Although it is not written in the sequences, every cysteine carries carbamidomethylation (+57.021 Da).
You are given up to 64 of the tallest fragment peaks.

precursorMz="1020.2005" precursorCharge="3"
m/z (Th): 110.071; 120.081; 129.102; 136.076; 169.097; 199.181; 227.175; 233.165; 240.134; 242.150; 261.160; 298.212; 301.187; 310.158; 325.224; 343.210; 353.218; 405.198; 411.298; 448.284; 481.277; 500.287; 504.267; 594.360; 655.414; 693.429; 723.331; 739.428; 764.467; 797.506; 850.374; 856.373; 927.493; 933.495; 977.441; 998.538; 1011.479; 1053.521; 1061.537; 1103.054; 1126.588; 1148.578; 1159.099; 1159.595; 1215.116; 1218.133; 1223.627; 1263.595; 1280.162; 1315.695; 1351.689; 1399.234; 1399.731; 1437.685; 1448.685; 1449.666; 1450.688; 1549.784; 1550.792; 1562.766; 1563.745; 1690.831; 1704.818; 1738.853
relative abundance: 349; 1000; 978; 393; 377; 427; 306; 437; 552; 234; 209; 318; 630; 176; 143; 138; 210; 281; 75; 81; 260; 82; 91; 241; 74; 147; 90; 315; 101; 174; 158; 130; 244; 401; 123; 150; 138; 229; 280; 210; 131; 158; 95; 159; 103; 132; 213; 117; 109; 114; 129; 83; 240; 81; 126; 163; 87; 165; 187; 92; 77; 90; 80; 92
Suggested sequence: IFPAALQLVASGTVQLGEN[Deamidated]GKICWVKEE
Certainty: 98%
Modified residues: deamidation on N19
Calculated monoisotopic mass: 3057.5845 Da
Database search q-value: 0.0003
From protein: Trifunctional purine biosynthetic protein adenosine-3 (GART, P22102)
Protein's organism: Homo sapiens
Fragment assignments: 120.081: Imm-F | 233.165: a2 | 240.134: internal PAA | 261.160: b2 | 353.218: internal PAAL | 405.198: y3 | 481.277: internal PAALQ | 500.287: b5 | 504.267: y4 | 594.360: internal PAALQL | 850.374: y6 | 1053.521: y19^2 | 1103.054: y20^2 | 1148.578: y9 | 1159.595: y21^2 | 1215.116: y22-17^2 | 1223.627: y22^2 | 1263.595: y10 | 1280.162: y23^2 | 1315.695: y24^2 | 1399.731: y26^2 | 1449.666: y12 | 1562.766: y13 | 1690.831: y14

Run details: Material from Homo sapiens was analysed. Proteolysis: trypsin. Fragmentation used: HCD.